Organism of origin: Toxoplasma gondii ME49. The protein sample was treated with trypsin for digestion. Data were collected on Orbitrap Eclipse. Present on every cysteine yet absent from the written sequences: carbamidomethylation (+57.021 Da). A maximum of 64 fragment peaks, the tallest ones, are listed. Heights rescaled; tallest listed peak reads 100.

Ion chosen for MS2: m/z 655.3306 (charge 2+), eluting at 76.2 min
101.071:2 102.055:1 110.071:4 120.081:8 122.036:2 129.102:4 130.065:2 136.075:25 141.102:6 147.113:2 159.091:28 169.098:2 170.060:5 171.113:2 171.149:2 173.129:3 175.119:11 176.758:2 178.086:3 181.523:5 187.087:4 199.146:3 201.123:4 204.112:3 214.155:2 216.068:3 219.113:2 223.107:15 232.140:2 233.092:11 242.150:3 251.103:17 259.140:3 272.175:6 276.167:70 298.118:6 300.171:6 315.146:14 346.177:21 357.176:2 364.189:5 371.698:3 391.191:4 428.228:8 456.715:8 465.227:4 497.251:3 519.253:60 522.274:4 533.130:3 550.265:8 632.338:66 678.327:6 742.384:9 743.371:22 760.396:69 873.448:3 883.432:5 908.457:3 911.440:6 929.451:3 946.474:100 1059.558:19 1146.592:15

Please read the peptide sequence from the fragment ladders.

Precursor record: m/z 655.3306 | charge 2+ | neutral mass 1308.647 Da.

y ladder as read from the C-terminus, with water plus a proton (19.018) as the base:
y1 175.119: +156.101 = R
y2 276.167: +101.048 = T
y3 391.191: +115.024 = D
y? 519.253: +128.062 = maybe Q, or A + G; order not shown
y? 632.338: +113.085 = L/I
y? 760.396: +128.058 = Q
y? 946.474: +186.078 = W
y? 1059.558: +113.084 = L/I
y? 1146.592: +87.034 = S
MH+ minus the last y ion: 163.06 = Y

b series from the N-terminal end, starting value H+ (1.007):
b2 251.103: +250.096 = maybe S + Y; order not shown
b3 364.189: +113.086 = L/I
b4 550.265: +186.076 = W
b5 678.327: +128.062 = Q

Putting the steps together: YSLWQL[128.062]DTR. This is not a full sequence. Leu and Ile weigh the same, so both are written L.

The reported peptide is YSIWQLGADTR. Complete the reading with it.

The gap of 128.062 is GA, calculated 128.059.
Calculated mass 1308.646 Da; observed 1308.647 Da.

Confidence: 99%
Fragment annotation:
| m/z | ion |
|---|---|
| 101.071 | Q immonium |
| 136.075 | Y immonium |
| 159.091 | W immonium |
| 171.113 | internal LG |
| 173.129 | internal SI-CO |
| 175.119 | y1 |
| 201.123 | internal SI |
| 214.155 | internal QL-CO |
| 223.107 | a2 |
| 233.092 | b2-H2O |
| 242.150 | internal QL |
| 251.103 | b2 |
| 259.140 | y2-NH3 |
| 272.175 | internal IW-CO |
| 276.167 | y2 |
| 300.171 | internal IW |
| 315.146 | internal WQ |
| 346.177 | b3-H2O |
| 357.176 | internal LGAD |
| 364.189 | b3 |
| 371.698 | y7-H2O++ |
| 391.191 | y3 |
| 428.228 | internal IWQ |
| 465.227 | y8-NH3++ |
| 519.253 | y5 |
| 522.274 | a4 |
| 550.265 | b4 |
| 632.338 | y6 |
| 678.327 | b5 |
| 742.384 | y7-H2O |
| 743.371 | y7-NH3 |
| 760.396 | y7 |
| 929.451 | y8-NH3 |
| 946.474 | y8 |
| 1059.558 | y9 |
| 1146.592 | y10 |